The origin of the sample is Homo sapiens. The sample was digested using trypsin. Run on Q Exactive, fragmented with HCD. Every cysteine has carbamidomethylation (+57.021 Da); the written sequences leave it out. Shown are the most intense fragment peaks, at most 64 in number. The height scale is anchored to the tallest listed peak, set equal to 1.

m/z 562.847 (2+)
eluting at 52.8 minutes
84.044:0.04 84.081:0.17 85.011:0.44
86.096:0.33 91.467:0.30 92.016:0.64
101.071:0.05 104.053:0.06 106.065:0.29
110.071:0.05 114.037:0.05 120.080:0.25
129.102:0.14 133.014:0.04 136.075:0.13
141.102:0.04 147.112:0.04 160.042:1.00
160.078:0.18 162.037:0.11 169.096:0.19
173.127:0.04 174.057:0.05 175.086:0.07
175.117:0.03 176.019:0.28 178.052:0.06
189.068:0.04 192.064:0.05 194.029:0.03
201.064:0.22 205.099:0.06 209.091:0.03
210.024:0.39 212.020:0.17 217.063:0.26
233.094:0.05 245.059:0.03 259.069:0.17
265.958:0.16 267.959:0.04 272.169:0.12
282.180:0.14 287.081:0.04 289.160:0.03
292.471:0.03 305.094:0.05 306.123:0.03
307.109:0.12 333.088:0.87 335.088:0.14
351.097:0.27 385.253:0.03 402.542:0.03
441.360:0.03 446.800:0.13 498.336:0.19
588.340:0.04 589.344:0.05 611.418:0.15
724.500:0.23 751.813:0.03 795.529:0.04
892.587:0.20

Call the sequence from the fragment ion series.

A precursor at m/z 562.847 with charge 2+ means a neutral mass of 1123.679 Da.

The y ions, taken from the C-terminus, build up from water plus a proton (19.018):
y1 175.117: +156.099 = R
y2 272.169: +97.052 = P
y3 385.253: +113.084 = L/I
y4 498.336: +113.083 = L/I
y5 611.418: +113.082 = L/I
y6 724.500: +113.082 = L/I
y7 795.529: +71.029 = A
y8 892.587: +97.058 = P
What remains between the final y ion and the whole peptide (MH+)? 232.10 = maybe M + T; order not shown

Reading, N- to C-terminus: (232.10 Da)PALLLLPR (unresolved stretches are given as masses). L is written for L/I.

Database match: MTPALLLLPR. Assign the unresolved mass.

232.10 = MT (calculated 232.088)
Peptide mass: 1123.679 Da (calculated).

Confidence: secure
Assigned peaks: 86.096 is immonium L/I, 724.500 is y6, 892.587 is y8, 498.336 is y4, 611.418 is y5, 446.800 is y8^2, 272.169 is y2, 104.053 is immonium M, 205.099 is a2, 233.094 is b2, 795.529 is y7, 385.253 is y3, 175.117 is y1